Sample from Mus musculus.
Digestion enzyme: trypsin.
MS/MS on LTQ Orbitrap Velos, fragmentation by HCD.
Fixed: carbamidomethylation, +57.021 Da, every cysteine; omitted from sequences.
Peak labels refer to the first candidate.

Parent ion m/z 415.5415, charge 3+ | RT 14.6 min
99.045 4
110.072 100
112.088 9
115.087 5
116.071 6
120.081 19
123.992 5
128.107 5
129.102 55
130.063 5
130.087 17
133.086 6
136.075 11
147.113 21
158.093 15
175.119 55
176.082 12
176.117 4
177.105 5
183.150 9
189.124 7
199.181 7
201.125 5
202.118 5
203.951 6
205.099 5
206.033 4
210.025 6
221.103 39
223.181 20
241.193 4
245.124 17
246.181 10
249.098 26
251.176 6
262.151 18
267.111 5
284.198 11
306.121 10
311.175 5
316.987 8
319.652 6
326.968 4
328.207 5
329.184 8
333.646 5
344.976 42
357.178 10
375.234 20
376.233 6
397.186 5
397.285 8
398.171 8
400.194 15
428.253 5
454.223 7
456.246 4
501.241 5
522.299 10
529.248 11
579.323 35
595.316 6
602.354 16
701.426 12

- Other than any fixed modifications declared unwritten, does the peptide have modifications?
  Negative.

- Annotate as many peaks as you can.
  110.072 imm(H)
112.088 imm(R-17)
120.081 imm(F)
158.093 y1-17
175.119 y1
245.124 y2-17
262.151 y2
333.646 b5^2
375.234 y3
400.194 b3
522.299 y4
579.323 y5

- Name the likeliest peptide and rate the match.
  RQDEHGFISR
Confidence: secure, 99%

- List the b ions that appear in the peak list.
  b3 and b5.